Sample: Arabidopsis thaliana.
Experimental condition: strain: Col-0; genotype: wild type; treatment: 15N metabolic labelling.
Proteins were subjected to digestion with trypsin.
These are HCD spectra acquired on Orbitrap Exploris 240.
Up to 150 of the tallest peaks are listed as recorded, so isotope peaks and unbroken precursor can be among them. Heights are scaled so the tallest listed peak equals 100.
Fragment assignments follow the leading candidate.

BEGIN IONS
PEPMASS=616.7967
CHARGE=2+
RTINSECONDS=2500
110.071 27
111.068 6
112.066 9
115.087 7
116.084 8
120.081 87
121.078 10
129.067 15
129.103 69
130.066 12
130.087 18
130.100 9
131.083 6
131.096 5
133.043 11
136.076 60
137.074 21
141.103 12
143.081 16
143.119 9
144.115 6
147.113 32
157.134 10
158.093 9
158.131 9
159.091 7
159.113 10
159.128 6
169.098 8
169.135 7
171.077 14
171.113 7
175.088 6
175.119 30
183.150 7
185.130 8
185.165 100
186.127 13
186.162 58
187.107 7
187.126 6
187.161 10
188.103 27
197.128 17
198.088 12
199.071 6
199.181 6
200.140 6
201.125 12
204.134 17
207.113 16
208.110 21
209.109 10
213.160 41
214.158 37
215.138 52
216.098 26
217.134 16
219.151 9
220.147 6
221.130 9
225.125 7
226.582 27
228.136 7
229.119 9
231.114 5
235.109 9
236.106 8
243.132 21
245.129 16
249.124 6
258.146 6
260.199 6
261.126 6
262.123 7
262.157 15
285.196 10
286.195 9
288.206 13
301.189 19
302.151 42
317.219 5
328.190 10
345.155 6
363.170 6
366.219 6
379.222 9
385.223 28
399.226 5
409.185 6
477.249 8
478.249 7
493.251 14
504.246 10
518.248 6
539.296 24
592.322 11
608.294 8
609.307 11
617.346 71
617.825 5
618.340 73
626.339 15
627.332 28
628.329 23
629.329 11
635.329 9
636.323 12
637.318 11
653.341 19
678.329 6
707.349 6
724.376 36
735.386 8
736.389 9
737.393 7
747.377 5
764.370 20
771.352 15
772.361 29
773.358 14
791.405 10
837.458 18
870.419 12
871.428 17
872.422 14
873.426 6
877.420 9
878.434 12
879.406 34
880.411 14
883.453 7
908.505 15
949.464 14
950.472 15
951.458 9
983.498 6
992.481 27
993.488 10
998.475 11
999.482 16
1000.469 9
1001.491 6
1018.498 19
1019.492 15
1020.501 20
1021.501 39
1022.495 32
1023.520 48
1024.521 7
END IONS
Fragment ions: 120.081 (immonium F), 129.103 (y(1)-H2O+), 130.087 (y(1)-NH3+), 133.043 (immonium C(cam)), 136.076 (immonium Y), 147.113 (y(1)+), 188.103 (a(2)+), 198.088 (b(2)-H2O+), 199.071 (b(2)-NH3+), 216.098 (b(2)+), 260.199 (y(2)+), 317.219 (y(3)+), 345.155 (b(3)-H2O+), 363.170 (b(3)+), 477.249 (y(4)+), 608.294 (y(5)+), 771.352 (y(6)+), 870.419 (y(7)+), 1000.469 (y(8)-NH3+)
Likeliest peptide: NTFVYMC[Carbamidomethyl]GLK
Match confidence: 90%
Modified residues: carbamidomethylation on C7; Calculated mass: 1231.5730 Da; Backbone bonds with an ion: 8 of 9; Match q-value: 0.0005